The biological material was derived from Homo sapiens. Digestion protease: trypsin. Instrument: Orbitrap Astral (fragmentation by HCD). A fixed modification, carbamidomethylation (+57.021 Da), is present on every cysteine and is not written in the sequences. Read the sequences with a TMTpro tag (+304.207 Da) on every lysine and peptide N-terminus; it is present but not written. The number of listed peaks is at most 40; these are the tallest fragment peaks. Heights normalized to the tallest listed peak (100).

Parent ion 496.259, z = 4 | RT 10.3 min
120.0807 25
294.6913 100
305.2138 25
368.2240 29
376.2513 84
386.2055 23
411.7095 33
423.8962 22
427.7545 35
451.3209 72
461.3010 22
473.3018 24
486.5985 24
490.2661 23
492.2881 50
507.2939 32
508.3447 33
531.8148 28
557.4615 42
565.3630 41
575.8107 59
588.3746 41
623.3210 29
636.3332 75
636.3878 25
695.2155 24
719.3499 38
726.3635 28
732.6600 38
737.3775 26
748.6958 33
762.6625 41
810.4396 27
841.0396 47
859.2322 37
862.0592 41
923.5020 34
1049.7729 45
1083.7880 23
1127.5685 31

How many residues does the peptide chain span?
Length: 11 residues.

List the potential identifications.
AMETMMFTFHK
Confidence: 99%

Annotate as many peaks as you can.
294.6913: y_2^2, 376.2513: b_1, 636.3332: b_3, 451.3209: y_1, 492.2881: y_5^2, 588.3746: y_2, 507.2939: b_2, 368.2240: y_3^2, 623.3210: y_7^2, 737.3775: b_4, 305.2138: whole tag, 120.0807: imm. F

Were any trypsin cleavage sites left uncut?
The peptide contains none.

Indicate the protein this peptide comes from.
Protein S100-A10 (S100A10, P60903), residues 8 to 18.

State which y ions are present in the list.
y1, y2, y3, y5 and y7.

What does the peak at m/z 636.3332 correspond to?
Peak m/z 636.3332 -> b_3: the first 3 residues (AME), charge 1+.